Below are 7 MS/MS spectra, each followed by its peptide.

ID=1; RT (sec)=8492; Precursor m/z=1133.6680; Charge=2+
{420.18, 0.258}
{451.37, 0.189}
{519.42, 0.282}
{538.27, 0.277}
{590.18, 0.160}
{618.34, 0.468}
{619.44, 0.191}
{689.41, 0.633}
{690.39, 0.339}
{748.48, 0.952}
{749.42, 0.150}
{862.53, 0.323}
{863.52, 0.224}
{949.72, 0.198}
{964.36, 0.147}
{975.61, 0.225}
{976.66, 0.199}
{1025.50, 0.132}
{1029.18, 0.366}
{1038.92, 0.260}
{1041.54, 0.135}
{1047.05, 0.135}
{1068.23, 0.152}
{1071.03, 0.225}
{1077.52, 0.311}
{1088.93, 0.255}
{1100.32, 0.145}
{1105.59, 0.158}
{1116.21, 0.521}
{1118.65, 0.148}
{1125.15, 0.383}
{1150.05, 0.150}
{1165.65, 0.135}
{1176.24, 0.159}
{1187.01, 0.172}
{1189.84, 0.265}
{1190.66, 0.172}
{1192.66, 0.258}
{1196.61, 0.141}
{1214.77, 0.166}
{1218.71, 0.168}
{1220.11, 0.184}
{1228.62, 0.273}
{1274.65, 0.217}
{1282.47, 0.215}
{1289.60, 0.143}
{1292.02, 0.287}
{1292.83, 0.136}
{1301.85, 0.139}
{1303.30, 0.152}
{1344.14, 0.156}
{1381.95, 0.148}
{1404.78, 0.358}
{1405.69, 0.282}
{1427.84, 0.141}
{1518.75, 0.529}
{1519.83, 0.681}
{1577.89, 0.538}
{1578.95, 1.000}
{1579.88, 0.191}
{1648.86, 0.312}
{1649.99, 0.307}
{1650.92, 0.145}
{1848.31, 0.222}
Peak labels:
- y1+, 451.37
- y2+, 538.27
- y4+, 748.48
- y5+, 862.53
- y6+, 975.61
- y8+, 1189.84
- y11+, 1577.89
- y12+, 1648.86
- b1+, 420.18
- b2+, 519.42
- b3+, 618.34
- b4+, 689.41
- b7+, 1077.52
- b10+, 1404.78
- b11+, 1518.75
- b9-NH3+, 1274.65
- b3+ iso1, 619.44
- b4+ iso1, 690.39
- y4+ iso1, 749.42
- y5+ iso1, 863.52
- y8+ iso1, 1190.66
- b10+ iso1, 1405.69
- y12+ iso1, 1649.99
Possible identities:
#1 (+304.21)-DVVAPYQTLLNPLSK(+304.21): very strong
Share of listed intensity explained: 46%

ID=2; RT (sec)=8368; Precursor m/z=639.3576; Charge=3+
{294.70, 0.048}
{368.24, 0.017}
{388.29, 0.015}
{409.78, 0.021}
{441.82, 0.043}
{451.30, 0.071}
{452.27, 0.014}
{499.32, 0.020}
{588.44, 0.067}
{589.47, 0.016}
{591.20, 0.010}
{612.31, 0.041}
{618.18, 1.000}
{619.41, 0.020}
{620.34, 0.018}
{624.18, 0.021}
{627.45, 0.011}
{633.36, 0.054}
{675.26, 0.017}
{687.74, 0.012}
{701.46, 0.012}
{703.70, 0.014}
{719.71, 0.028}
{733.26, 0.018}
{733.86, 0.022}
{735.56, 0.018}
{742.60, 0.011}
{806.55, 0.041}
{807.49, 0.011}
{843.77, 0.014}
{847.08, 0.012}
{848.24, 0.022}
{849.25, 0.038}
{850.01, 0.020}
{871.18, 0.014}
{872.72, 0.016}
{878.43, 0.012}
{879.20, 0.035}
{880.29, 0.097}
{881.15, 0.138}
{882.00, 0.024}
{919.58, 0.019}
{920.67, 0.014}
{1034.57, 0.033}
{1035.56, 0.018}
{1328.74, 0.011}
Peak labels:
- y1+, 451.30
- y2+, 588.44
- y2++, 294.70
- y4++, 441.82
- y5++, 499.32
- b3+, 618.18
- b5+, 806.55
- b6+, 919.58
- b7+, 1034.57
- b10++, 733.86
- y7-H2O++, 612.31
- precursor-H2O+++, 633.36
- y1+ iso1, 452.27
- y2+ iso1, 589.47
- b5+ iso1, 807.49
- b6+ iso1, 920.67
- b7+ iso1, 1035.56
Possible identities:
#1 (+304.21)-SIIGMIDM(+15.99)FHK(+304.21): very strong
Share of listed intensity explained: 68%

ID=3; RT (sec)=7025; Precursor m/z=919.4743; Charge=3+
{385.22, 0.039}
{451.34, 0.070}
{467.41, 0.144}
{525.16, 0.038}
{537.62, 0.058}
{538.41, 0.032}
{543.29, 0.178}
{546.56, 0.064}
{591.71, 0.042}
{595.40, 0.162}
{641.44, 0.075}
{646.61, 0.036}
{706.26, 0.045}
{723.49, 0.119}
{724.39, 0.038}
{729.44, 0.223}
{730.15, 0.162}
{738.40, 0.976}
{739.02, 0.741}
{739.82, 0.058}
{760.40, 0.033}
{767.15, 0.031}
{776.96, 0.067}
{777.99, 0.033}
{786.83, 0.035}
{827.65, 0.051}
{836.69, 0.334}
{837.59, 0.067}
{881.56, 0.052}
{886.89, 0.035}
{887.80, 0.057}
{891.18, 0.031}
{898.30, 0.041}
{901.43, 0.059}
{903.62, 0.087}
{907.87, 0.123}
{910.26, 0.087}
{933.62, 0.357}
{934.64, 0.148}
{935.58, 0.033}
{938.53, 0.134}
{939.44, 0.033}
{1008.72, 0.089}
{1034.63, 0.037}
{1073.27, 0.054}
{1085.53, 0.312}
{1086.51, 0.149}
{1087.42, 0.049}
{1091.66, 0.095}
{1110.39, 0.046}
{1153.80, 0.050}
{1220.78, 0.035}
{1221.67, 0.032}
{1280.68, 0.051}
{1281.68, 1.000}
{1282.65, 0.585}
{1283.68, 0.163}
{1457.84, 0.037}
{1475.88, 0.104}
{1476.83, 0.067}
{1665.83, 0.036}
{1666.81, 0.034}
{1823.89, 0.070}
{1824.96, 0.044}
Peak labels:
- y1+, 451.34
- y3+, 595.40
- y4+, 723.49
- y6+, 933.62
- y6++, 467.41
- y7+, 1034.63
- y8+, 1091.66
- y8++, 546.56
- y9+, 1220.78
- y10++, 646.61
- y12+, 1475.88
- y12++, 738.40
- y15++, 910.26
- b6+, 938.53
- b7+, 1085.53
- b7++, 543.29
- b9+, 1281.68
- b13+, 1665.83
- b15+, 1823.89
- b20++, 1153.80
- y12-H2O+, 1457.84
- y12-H2O++, 729.44
- y12-NH3++, 730.15
- y14-H2O++, 827.65
- b15-H2O++, 903.62
- b17-H2O++, 1008.72
- y14++ or y5+, 836.69
- y6+ iso1, 934.64
- b6+ iso1, 939.44
- b7+ iso1, 1086.51
- y9+ iso1, 1221.67
- b9+ iso1, 1282.65
- y12+ iso1, 1476.83
- b13+ iso1, 1666.81
- b15+ iso1, 1824.96
Possible identities:
#1 (+304.21)-AAEC(+57.02)SDFPVPSAEGTPIQGSK(+304.21): very strong
Share of listed intensity explained: 73%

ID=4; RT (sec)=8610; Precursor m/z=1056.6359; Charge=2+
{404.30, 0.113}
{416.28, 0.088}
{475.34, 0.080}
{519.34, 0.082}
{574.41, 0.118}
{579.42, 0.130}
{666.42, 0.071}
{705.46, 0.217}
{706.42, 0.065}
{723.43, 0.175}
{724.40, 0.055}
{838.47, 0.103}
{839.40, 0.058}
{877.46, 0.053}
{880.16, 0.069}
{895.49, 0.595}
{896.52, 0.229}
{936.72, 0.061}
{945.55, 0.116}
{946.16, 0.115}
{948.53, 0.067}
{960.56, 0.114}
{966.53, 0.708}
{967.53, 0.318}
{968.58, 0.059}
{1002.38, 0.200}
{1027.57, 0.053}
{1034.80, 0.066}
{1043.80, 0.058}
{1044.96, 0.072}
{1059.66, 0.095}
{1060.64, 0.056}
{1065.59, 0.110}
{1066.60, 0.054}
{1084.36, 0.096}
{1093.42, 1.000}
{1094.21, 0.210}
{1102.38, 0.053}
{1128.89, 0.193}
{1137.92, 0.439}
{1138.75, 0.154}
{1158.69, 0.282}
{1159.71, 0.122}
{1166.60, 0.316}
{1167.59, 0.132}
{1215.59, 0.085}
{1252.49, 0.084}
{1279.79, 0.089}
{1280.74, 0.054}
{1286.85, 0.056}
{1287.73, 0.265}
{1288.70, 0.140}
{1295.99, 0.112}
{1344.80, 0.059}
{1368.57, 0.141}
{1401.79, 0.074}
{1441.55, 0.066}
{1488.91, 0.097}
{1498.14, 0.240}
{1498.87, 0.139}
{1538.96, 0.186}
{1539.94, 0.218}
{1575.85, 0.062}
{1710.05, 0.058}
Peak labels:
- y12+, 1215.59
- y15+, 1538.96
- b1+, 404.30
- b2+, 475.34
- b3+, 574.41
- b11-H2O+, 1295.99
- a8+, 1043.80
- b9+ or y11+, 1128.89
- y15+ iso1, 1539.94
Possible identities:
#1 (+304.21)-VAVPLLSSGGQVAVLELR: strong
Share of listed intensity explained: 12%

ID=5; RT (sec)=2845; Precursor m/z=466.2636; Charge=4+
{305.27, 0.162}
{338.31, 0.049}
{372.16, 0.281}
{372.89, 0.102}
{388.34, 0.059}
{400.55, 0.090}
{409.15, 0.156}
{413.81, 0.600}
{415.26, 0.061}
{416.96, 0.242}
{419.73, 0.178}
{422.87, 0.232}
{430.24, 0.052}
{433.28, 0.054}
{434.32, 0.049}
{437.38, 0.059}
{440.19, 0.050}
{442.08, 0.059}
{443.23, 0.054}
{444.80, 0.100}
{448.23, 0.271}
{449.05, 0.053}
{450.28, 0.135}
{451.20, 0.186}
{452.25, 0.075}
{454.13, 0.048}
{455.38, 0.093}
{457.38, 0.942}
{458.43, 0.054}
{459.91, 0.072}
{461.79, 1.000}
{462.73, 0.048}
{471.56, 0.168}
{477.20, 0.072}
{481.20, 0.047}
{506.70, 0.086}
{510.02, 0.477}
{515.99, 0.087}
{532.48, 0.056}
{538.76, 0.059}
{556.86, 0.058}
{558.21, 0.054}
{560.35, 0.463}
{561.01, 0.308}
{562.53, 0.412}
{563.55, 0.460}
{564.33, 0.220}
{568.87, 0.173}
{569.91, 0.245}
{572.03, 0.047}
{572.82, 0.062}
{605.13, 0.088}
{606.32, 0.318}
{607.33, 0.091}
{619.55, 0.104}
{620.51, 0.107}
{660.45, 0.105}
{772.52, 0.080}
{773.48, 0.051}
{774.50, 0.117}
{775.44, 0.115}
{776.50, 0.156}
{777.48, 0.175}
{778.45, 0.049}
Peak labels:
- y3+, 619.55
- y5++, 416.96
- y7++, 510.02
- y8++, 560.35
- b2+, 477.20
- b3+, 606.32
- b4++, 372.16
- b5++, 422.87
- b7++, 515.99
- y1-H2O+, 433.28
- y1+ or b6++, 451.20
- precursor-H2O++++, 461.79
- b3+ iso1, 607.33
Possible identities:
#1 (+304.21)-TAEHTGEGRPAK(+304.21): very strong
Share of listed intensity explained: 33%

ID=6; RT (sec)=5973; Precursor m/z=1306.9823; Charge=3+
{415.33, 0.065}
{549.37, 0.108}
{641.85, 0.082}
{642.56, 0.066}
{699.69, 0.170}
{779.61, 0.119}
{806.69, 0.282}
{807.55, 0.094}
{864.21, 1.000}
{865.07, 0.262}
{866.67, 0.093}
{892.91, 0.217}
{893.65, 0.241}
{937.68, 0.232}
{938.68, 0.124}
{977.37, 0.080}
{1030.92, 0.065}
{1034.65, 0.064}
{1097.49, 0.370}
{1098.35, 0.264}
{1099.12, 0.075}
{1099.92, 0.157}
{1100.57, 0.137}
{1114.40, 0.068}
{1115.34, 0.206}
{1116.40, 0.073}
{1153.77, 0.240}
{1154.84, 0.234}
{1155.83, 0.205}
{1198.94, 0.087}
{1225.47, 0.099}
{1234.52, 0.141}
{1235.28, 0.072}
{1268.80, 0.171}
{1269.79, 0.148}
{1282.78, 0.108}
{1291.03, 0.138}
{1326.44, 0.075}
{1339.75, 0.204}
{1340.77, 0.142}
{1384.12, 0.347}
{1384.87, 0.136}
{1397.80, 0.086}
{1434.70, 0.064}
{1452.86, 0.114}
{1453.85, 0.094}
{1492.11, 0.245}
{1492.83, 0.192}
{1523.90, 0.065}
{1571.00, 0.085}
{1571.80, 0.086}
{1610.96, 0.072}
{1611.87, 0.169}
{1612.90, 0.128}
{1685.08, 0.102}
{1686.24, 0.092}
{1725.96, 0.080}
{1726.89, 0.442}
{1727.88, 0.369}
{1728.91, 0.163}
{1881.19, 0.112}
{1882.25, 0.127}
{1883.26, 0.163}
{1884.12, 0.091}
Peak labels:
- y5+, 779.61
- y6+, 866.67
- y7+, 937.68
- y9+, 1153.77
- y10+, 1268.80
- y11+, 1339.75
- y12+, 1452.86
- y13+, 1523.90
- y14+, 1610.96
- y19++, 1097.49
- b2+, 549.37
- b6+, 1282.78
- b6++, 641.85
- b7+, 1397.80
- b7++, 699.69
- b9+, 1611.87
- b10+, 1726.89
- b10++, 864.21
- b12++, 977.37
- b16++, 1198.94
- b17++, 1234.52
- b18++, 1291.03
- b19++, 1326.44
- b20++, 1384.12
- b22++, 1492.11
- b24++, 1571.00
- y8-H2O+, 1034.65
- b28-H2O++, 1725.96
- y7+ iso1, 938.68
- y10+ iso1, 1269.79
- y11+ iso1, 1340.77
- y12+ iso1, 1453.85
- b9+ iso1, 1612.90
- b10+ iso1, 1727.88
Possible identities:
#1 (+304.21)-EDEK(+304.21)GDDVDDPENQNSALADTDASGGLTK(+304.21): very strong
Share of listed intensity explained: 60%

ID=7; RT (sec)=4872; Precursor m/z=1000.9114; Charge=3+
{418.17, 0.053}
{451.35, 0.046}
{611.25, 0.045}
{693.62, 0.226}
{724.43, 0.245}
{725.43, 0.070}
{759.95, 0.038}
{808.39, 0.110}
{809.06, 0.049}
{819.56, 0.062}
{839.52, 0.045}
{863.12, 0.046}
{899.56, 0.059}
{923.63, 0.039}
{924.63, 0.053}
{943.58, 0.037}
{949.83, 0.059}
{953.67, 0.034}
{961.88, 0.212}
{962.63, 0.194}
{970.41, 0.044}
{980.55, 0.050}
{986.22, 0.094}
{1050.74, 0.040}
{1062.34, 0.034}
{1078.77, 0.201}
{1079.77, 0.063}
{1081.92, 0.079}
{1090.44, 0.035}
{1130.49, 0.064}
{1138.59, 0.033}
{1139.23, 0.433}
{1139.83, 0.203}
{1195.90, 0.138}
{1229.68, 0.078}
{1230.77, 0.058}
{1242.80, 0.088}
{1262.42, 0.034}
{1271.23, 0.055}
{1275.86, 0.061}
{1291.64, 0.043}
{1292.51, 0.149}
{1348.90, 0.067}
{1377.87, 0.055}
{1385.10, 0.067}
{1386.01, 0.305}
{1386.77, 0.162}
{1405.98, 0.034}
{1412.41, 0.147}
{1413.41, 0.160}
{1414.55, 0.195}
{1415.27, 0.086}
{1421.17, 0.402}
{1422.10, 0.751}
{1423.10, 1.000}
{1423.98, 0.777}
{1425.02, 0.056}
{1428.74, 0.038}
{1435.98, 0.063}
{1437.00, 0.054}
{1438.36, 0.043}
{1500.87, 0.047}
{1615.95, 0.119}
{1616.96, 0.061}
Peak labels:
- y1+, 451.35
- y2+, 611.25
- y3+, 724.43
- y4+, 839.52
- y6+, 1386.01
- y6++, 693.62
- y8++, 819.56
- y9++, 863.12
- y11++, 961.88
- y13++, 1242.80
- y14++, 1292.51
- b1+, 418.17
- b3+, 949.83
- b4+, 1078.77
- b9+, 1615.95
- b9++, 808.39
- b11++, 1081.92
- b12++, 1139.23
- b13++, 1195.90
- b14++, 1275.86
- y3+ iso1, 725.43
- b4+ iso1, 1079.77
- b9+ iso1, 1616.96
Possible identities:
#1 (+304.21)-IVK(+304.21)EPTSHDNK(+304.21)DIC(+57.02)K(+304.21): very strong
Share of listed intensity explained: 34%

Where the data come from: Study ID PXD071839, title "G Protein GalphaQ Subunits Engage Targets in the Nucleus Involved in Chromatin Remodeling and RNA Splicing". Organism(s): Homo sapiens. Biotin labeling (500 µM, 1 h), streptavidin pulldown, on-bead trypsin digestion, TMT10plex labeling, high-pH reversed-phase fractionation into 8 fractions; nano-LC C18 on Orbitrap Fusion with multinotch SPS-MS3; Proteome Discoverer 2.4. Sample conditions: strain: HEK293A; material: cells; extract: streptavidin pulldown of biotinylated proteins; multiplexed conditions: Galphaq(Q209L)-TurboID, Galphaq(wild type)-TurboID, TurboID-CaaX control. Digestion of the proteins employed trypsin. Fragmentation by CID; spectra measured on Orbitrap Fusion. Low-resolution MS/MS; allow 0.5 m/z on fragment masses.